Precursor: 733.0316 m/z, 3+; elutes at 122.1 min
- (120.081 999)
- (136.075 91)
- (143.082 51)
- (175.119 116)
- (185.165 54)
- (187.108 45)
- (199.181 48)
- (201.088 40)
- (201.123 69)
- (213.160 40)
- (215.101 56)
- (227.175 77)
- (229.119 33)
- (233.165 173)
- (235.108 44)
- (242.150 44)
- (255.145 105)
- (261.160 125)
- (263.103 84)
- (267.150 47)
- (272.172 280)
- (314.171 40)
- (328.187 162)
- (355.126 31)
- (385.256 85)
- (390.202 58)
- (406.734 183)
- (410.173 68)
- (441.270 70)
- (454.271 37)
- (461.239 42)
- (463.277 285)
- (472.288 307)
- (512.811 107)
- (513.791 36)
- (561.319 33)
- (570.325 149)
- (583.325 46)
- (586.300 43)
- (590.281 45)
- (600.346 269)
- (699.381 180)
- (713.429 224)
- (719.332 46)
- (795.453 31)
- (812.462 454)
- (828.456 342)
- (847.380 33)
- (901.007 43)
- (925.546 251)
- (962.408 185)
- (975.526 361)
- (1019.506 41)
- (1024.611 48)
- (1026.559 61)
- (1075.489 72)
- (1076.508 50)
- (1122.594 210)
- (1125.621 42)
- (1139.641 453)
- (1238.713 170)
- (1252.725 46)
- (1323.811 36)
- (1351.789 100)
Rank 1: LFEAEEQDLFFDLQSLPR [99%]
Modified residues: none; Elemental formula: C101H149N23O32; Cleavages seen: 15 of 17; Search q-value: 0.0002; Neutral mass: 2196.073 Da; Order taken from the database: L1-F2, E6-Q7
Matched peaks:
- (120.081 999) = imm. F
- (136.075 91) = n/a
- (143.082 51) = n/a
- (175.119 116) = y1
- (185.165 54) = n/a
- (187.108 45) = n/a
- (199.181 48) = n/a
- (201.088 40) = int. EA
- (201.123 69) = int. SL
- (213.160 40) = n/a
- (215.101 56) = n/a
- (227.175 77) = n/a
- (229.119 33) = int. DL
- (233.165 173) = a2
- (235.108 44) = int. FD-28
- (242.150 44) = int. LQ
- (255.145 105) = y2-17
- (261.160 125) = b2
- (263.103 84) = int. FD
- (267.150 47) = n/a
- (272.172 280) = y2
- (314.171 40) = n/a
- (328.187 162) = n/a
- (355.126 31) = n/a
- (385.256 85) = y3
- (390.202 58) = b3
- (406.734 183) = n/a
- (410.173 68) = int. FFD
- (441.270 70) = n/a
- (454.271 37) = n/a
- (461.239 42) = b4
- (463.277 285) = n/a
- (472.288 307) = y4
- (512.811 107) = n/a
- (513.791 36) = n/a
- (561.319 33) = n/a
- (570.325 149) = n/a
- (583.325 46) = y5-17
- (586.300 43) = n/a
- (590.281 45) = b5
- (600.346 269) = y5
- (699.381 180) = n/a
- (713.429 224) = y6
- (719.332 46) = n/a
- (795.453 31) = n/a
- (812.462 454) = n/a
- (828.456 342) = y7
- (847.380 33) = b7
- (901.007 43) = n/a
- (925.546 251) = n/a
- (962.408 185) = b8
- (975.526 361) = y8
- (1019.506 41) = n/a
- (1024.611 48) = n/a
- (1026.559 61) = n/a
- (1075.489 72) = b9
- (1076.508 50) = n/a
- (1122.594 210) = y9
- (1125.621 42) = n/a
- (1139.641 453) = n/a
- (1238.713 170) = n/a
- (1252.725 46) = n/a
- (1323.811 36) = n/a
- (1351.789 100) = n/a

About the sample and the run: Protease: trypsin. Mass spectrometer: Q Exactive HF.